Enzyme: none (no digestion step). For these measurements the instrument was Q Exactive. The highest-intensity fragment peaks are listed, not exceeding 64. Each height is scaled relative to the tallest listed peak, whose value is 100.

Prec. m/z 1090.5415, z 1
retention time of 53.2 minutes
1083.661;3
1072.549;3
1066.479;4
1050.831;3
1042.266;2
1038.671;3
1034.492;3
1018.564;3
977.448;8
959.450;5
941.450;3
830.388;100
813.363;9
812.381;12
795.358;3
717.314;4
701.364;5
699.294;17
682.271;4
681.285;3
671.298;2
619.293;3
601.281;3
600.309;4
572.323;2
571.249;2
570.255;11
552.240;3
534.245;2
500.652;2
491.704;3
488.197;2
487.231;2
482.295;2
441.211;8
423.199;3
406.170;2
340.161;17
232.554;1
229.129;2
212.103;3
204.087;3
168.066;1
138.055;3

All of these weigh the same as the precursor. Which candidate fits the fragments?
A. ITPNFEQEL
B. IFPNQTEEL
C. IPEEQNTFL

IFPNQTEEL, choice B.

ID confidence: confident
Fragment annotation: y5 619.29 | y8 977.45 | b5 600.31 | b6 701.36 | b7 830.39 | b8 959.45 | y5-H2O 601.28 | b7-H2O 812.38 | b7-NH3 813.36 | b8-H2O 941.45 | parent-H2O 1072.55 | int PN 212.10 | int PNQ 340.16 | int FPNQ 487.23 | int QTEE 488.20 | int PNQTEE 699.29